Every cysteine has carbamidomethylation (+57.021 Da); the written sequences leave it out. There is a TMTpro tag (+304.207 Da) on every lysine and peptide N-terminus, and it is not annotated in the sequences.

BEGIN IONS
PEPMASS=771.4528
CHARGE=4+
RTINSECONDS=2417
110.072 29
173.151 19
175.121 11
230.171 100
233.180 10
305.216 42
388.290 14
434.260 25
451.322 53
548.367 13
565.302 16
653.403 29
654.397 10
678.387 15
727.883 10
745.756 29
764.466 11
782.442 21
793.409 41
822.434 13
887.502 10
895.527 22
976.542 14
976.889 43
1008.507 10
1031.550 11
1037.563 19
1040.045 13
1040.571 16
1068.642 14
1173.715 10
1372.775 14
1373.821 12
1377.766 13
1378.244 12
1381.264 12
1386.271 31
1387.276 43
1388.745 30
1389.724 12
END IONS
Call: EMLDTNKDSLKLEAMK 0.99
Mods: only the fixed ones
Error: +8.4 ppm
Explained intensity: 31%
From protein: AP-3 complex subunit beta-2 (Ap3b2, Q9JME5)
Taxon: Mus musculus
Measured neutral mass: 3081.782 Da
Residues whose order the peaks leave open: T5-N6, K7-K11, A14-M15
Peak annotations:
mz,ion
451.322,y1 +K
653.403,y3 +AM
782.442,y4 +E
895.527,y5 +L
434.260,b1 +E
565.302,b2 +M
678.387,b3 +L
793.409,b4 +D
1008.507,b6 +TN
305.216,tag ion

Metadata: The sample derives from Mus musculus. The sample: material: medial prefrontal cortex. Digestion was done with trypsin. Tandem mass spectra were obtained on Orbitrap Fusion Lumos.